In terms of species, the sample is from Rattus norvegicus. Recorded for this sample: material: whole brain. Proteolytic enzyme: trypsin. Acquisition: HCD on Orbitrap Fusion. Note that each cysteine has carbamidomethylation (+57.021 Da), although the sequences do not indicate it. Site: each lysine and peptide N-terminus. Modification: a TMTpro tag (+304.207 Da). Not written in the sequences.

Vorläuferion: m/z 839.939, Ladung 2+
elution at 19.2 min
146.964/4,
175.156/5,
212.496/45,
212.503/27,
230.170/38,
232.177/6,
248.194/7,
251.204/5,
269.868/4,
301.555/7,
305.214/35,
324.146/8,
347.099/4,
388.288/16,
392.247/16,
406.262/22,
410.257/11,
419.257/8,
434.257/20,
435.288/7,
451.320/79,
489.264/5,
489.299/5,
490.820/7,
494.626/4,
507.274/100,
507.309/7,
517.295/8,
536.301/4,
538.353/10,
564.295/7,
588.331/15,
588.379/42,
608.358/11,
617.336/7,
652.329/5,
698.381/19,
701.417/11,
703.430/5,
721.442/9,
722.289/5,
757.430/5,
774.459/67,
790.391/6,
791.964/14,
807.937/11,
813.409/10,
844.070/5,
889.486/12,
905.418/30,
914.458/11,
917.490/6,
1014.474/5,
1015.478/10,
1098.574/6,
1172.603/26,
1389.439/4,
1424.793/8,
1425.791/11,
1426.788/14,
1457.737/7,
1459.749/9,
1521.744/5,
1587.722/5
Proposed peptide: EM(+15.99)AITDCSK (0.99)
Modifications: oxidation on M2 | Elemental formula: C57[13C]14H121N13[15N]4O24S2 | Explained intensity: 28% | Backbone bonds with an ion: 8 of 8 | Observed mass: 1677.863 Da | Order not shown by the fragments: none
Peak assignments:
whole tag 305.214
a1 406.262
b1 434.257
y1 451.320
b2-CH4SO 517.295
y2 538.353
b3-CH4SO 588.331
b3 652.329
y3 698.381
b4-CH4SO 701.417
p-CH4SO++ 807.937
y4 813.409
y5 914.458
b6-CH4SO 917.490
y7 1098.574